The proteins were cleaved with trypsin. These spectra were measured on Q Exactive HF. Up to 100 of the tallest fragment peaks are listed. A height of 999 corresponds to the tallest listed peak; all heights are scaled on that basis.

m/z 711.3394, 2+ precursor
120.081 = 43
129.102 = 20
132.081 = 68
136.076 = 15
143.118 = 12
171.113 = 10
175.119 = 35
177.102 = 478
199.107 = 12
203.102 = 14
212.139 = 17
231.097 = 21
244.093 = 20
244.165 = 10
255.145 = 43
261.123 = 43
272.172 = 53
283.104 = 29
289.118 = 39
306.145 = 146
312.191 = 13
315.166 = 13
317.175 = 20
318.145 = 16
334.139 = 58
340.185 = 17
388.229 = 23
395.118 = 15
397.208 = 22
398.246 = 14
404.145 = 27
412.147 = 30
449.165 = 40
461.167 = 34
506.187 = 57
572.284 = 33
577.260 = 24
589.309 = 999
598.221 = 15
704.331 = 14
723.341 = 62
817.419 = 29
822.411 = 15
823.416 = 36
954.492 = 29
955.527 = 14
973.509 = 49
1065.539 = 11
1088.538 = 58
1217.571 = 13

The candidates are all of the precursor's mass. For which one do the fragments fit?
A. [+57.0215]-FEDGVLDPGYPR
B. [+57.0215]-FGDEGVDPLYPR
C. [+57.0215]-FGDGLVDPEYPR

A, i.e. [+57.0215]-FEDGVLDPGYPR.

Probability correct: 90%
Explained peaks:
- immonium F, 120.081
- immonium Y, 136.076
- y1, 175.119
- a1, 177.102
- y2-NH3, 255.145
- int(YP), 261.123
- y2, 272.172
- a2, 306.145
- int(PGY), 318.145
- b2, 334.139
- b3, 449.165
- b4, 506.187
- y5-NH3, 572.284
- y5, 589.309
- y6, 704.331
- y7, 817.419
- y9, 973.509
- y10, 1088.538
- y11, 1217.571